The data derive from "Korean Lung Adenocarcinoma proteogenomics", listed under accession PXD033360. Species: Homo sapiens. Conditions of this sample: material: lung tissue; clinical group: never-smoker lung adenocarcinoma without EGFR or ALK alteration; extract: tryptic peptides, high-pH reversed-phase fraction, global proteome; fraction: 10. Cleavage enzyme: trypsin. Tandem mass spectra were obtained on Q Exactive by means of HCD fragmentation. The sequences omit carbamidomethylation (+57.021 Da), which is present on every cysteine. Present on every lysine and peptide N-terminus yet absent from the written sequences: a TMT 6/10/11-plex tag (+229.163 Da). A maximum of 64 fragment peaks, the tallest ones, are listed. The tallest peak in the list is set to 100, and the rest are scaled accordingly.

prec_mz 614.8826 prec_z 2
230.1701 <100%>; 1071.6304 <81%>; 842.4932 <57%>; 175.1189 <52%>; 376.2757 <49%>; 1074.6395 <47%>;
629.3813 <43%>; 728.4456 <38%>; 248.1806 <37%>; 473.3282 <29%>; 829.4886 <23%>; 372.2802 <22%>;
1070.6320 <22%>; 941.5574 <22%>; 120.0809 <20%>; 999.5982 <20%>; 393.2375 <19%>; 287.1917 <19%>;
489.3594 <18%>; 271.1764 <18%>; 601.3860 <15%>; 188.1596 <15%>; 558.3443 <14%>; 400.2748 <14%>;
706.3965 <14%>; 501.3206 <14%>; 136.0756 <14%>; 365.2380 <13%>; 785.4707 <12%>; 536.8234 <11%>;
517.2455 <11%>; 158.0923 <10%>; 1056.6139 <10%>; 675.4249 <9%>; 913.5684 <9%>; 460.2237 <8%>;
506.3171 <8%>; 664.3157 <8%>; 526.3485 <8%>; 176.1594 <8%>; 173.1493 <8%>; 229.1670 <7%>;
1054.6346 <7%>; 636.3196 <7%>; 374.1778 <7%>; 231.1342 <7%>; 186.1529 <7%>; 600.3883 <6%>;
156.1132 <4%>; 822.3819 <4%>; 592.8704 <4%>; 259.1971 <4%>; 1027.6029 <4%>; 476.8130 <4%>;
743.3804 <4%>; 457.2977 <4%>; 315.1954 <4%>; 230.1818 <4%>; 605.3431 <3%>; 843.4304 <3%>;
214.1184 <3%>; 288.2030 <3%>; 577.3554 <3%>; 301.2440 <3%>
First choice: GLTGAVGGVIR
Estimated confidence: 99%
Elemental formula: C51[13C]4H98N15[15N]O15; Theoretical neutral mass: 1227.7502 Da; Precursor mass error: +0.4 ppm; Share of listed intensity explained: 49%; Cleavages seen: 10 of 10; Residues whose order the peaks leave open: none
Interpreted peaks: 158.0923 (y1-NH3); 175.1189 (y1); 214.1184 (VGG internal); 230.1701 (whole tag); 259.1971 (a1); 271.1764 (y2-NH3); 287.1917 (b1); 288.2030 (y2); 372.2802 (a2); 400.2748 (b2); 473.3282 (a3); 501.3206 (b3); 558.3443 (b4); 600.3883 (y6); 601.3860 (a5); 629.3813 (b5); 728.4456 (b6); 785.4707 (b7); 829.4886 (y9); 842.4932 (b8); 913.5684 (a9); 941.5574 (b9)